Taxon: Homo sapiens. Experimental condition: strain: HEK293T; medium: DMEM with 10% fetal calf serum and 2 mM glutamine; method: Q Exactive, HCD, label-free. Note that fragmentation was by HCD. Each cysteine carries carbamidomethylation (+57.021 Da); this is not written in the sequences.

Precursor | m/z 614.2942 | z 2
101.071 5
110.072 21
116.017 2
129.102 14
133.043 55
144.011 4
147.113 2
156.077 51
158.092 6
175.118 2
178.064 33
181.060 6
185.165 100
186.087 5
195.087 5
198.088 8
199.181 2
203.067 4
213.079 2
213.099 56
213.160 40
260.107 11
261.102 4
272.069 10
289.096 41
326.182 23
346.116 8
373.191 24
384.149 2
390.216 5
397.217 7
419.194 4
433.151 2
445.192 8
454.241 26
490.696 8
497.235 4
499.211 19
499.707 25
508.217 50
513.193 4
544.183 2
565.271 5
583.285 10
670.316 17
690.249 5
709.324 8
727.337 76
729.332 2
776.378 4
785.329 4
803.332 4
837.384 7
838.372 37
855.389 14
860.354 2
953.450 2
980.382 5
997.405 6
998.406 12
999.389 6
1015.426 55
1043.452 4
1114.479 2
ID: LVCQGSEGALGH, 0.99
Calculated mass: 1226.5714 Da
Explained intensity: 83%
Bonds covered: 10 of 11
Protein's organism: Homo sapiens
Measured neutral mass: 1226.574 Da
Interpreted peaks: 101.07 -> immonium Q, 110.07 -> immonium H, 133.04 -> immonium C(cam), 156.08 -> y1, 158.09 -> internal QG-CO, 185.17 -> a2, 186.09 -> internal QG, 195.09 -> y2-H2O, 213.10 -> y2, 213.16 -> b2, 260.11 -> internal VC, 261.10 -> internal CQ-CO, 289.10 -> internal CQ, 326.18 -> y3, 346.12 -> internal CQG, 373.19 -> b3, 397.22 -> y4, 419.19 -> y9-H2O^2, 433.15 -> internal CQGS, 454.24 -> y5, 499.21 -> y10-H2O^2, 499.71 -> y10-NH3^2, 508.22 -> y10^2, 565.27 -> y6-H2O, 583.29 -> y6, 670.32 -> y7, 709.32 -> y8-H2O, 727.34 -> y8, 837.38 -> y9-H2O, 838.37 -> y9-NH3, 855.39 -> y9, 998.41 -> y10-NH3, 1015.43 -> y10